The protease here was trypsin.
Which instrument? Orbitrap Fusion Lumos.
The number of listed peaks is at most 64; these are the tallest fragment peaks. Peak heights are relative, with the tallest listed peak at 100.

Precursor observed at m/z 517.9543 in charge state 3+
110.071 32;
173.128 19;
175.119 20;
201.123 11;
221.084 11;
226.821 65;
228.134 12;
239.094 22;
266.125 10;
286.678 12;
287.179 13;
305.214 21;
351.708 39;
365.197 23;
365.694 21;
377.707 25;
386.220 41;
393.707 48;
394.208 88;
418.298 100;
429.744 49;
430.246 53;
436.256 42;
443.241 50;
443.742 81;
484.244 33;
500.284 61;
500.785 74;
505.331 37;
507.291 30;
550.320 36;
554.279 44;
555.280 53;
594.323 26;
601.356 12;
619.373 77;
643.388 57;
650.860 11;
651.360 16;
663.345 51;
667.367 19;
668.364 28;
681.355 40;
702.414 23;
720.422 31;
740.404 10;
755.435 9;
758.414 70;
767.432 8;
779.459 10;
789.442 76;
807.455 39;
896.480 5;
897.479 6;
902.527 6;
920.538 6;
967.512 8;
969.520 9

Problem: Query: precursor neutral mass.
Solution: From (m/z − 1.00728) × 3 we get 1550.841 Da.

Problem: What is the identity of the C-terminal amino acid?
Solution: R = arginine.

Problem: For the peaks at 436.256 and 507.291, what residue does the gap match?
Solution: For a gap of 71.035, the match is alanine (A), with residue mass 71.037.

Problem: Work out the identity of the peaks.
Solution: y(1) 175.119 | y(6) 643.388 | y(7) 758.414 | b(1) 436.256 | b(2) 507.291 | b(3) 594.323 | b(4) 681.355 | y(7)-H2O 740.404 | b(4)-H2O 663.345 | whole tag 305.214

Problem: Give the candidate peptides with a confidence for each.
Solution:
#1 (+304.21)-MASSLDGQVALR | 99%

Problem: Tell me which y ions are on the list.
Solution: y1, y6 and y7.

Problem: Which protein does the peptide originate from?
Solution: Riboflavin biosynthesis protein RibD (ribD, Q6MHJ9), residues 179 to 190.